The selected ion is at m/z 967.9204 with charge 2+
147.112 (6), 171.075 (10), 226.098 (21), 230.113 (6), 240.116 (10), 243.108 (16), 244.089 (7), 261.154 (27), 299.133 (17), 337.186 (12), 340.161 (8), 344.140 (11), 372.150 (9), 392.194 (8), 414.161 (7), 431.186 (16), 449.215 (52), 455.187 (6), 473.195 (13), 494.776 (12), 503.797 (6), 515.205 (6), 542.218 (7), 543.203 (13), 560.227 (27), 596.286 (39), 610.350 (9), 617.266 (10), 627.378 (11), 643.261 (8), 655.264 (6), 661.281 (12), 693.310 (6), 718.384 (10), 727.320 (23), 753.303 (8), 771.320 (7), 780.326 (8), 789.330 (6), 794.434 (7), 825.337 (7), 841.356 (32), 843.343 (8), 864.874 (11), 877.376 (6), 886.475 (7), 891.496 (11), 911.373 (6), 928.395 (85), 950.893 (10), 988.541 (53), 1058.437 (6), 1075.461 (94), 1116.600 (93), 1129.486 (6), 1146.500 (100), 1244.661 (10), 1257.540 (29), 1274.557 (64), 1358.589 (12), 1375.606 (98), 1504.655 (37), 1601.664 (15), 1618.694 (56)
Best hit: STQNETQAFSNMFGMNK (confidence 0.99)
Modified residues: none | Mass error: -1.9 ppm | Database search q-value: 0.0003
Marked peaks:
147.112 6 y1
171.075 10 b2-18
226.098 21 n/a
230.113 6 int(TQ)
240.116 10 n/a
243.108 16 int(QN)
244.089 7 int(NE)
261.154 27 y2
299.133 17 b3-18
337.186 12 n/a
340.161 8 n/a
344.140 11 n/a
372.150 9 int(QNE)
392.194 8 y3
414.161 7 b4-17
431.186 16 b4
449.215 52 y4
455.187 6 n/a
473.195 13 int(TQNE)
494.776 12 n/a
503.797 6 n/a
515.205 6 n/a
542.218 7 b5-18
543.203 13 b5-17
560.227 27 b5
596.286 39 y5
610.350 9 n/a
617.266 10 n/a
627.378 11 n/a
643.261 8 b6-18
655.264 6 n/a
661.281 12 b6
693.310 6 n/a
718.384 10 n/a
727.320 23 y6
753.303 8 n/a
771.320 7 b7-18
780.326 8 n/a
789.330 6 b7
794.434 7 n/a
825.337 7 n/a
841.356 32 y7
843.343 8 b8-17
864.874 11 y15-18^2+
877.376 6 n/a
886.475 7 n/a
891.496 11 n/a
911.373 6 y8-17
928.395 85 y8
950.893 10 n/a
988.541 53 n/a
1058.437 6 y9-17
1075.461 94 y9
1116.600 93 n/a
1129.486 6 y10-17
1146.500 100 y10
1244.661 10 n/a
1257.540 29 y11-17
1274.557 64 y11
1358.589 12 y12-17
1375.606 98 y12
1504.655 37 y13
1601.664 15 y14-17
1618.694 56 y14

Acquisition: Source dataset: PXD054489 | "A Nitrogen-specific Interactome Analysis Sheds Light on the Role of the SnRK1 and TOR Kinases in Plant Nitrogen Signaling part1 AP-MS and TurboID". organism=Arabidopsis thaliana. Cleaved with trypsin. Spectra were acquired on Q Exactive.